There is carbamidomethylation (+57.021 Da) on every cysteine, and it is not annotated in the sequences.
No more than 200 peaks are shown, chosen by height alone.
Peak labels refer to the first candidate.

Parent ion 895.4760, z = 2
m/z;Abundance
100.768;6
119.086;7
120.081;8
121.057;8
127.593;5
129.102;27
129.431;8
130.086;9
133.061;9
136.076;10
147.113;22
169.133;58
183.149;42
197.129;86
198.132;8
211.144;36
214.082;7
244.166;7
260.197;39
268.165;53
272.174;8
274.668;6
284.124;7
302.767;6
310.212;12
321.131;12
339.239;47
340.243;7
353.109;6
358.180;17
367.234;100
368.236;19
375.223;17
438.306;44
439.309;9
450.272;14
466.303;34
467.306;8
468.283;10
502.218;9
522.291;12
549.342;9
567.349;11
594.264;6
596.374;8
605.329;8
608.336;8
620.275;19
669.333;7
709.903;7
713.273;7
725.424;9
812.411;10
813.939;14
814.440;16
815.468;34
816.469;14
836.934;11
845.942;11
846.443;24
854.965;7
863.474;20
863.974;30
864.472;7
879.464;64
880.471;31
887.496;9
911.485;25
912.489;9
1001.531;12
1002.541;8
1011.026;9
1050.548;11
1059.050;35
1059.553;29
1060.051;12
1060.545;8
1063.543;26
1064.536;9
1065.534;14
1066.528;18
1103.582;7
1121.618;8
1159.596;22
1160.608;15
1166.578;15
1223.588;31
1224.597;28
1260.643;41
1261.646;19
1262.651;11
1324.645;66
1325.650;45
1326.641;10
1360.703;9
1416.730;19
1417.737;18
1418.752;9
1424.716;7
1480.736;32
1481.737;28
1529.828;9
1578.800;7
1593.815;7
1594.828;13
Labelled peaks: imm(F) = 120.081; y1-H2O+ = 129.102; y1-NH3+ = 130.086; y1+ = 147.113; a2+ = 169.133; internal PI-CO = 183.149; b2+ = 197.129; b2+ iso1 = 198.132; internal PI = 211.144; y2+ = 260.197; internal PIG = 268.165; internal GEP = 284.124; b3+ = 310.212; a4+ = 339.239; a4+ iso1 = 340.243; internal PLM[Oxidation] = 358.180; b4+ = 367.234; b4+ iso1 = 368.236; y3+ = 375.223; a5+ = 438.306; a5+ iso1 = 439.309; b5+ = 466.303; b5+ iso1 = 467.306; internal PIGVT = 468.283; y4+ = 522.291; b6-H2O+ = 549.342; b6+ = 567.349; y5-CH4SO+ = 605.329; internal PLM[Oxidation]FD = 620.275; y5+ = 669.333; b8+ = 725.424; y16-CH4SO++ = 813.939; y16-CH4SO++ iso1 = 814.440; y7-CH4SO+ = 815.468; y7-CH4SO+ iso1 = 816.469; y16-H2O++ = 836.934; y16++ = 845.942; parent-CH4SO++ = 863.474; parent-CH4SO++ iso1 = 863.974; parent-CH4SO++ iso2 = 864.472; y7+ = 879.464; y7+ iso1 = 880.471; b10+ = 911.485; b10+ iso1 = 912.489; y9-CH4SO+ = 1001.531; y9-CH4SO+ iso1 = 1002.541; y9+ = 1065.534; y9+ iso1 = 1066.528; b12+ = 1121.618; y11-CH4SO+ = 1159.596; y11-CH4SO+ iso1 = 1160.608; y10+ = 1166.578; y11+ = 1223.588; y11+ iso1 = 1224.597; y12-CH4SO+ = 1260.643; y12-CH4SO+ iso1 = 1261.646; y12-CH4SO+ iso2 = 1262.651; y12+ = 1324.645; y12+ iso1 = 1325.650; y14-CH4SO+ = 1416.730; y14-CH4SO+ iso1 = 1417.737; y14-CH4SO+ iso2 = 1418.752; y14+ = 1480.736; y14+ iso1 = 1481.737; y15-CH4SO+ = 1529.828; y15+ = 1593.815; y15+ iso1 = 1594.828
First choice: VPIGVTGTGEPLM[Oxidation]FDLK (99%)
Molecular formula: C81H132N18O25S | Calculated monoisotopic mass: 1788.9332 Da | Matched intensity: 80% | Bond coverage: 14 of 16 | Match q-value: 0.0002 | From protein: ESX-3 secretion system protein EccC3 (eccC3, P9WNA9) | Location: 448-464 | Taxon: Mycobacterium tuberculosis | Precursor neutral mass: 1788.937 Da | Order taken from the database: G9-E10, P11-L12

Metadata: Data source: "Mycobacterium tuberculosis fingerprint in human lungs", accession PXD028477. Organisms in this study: Homo sapiens and Mycobacterium tuberculosis H37Rv. Conditions of this sample: material: exhaled breath condensate; extract: total protein, trypsin digest. Proteins were proteolysed with trypsin. Instrument used: Q Exactive HF-X.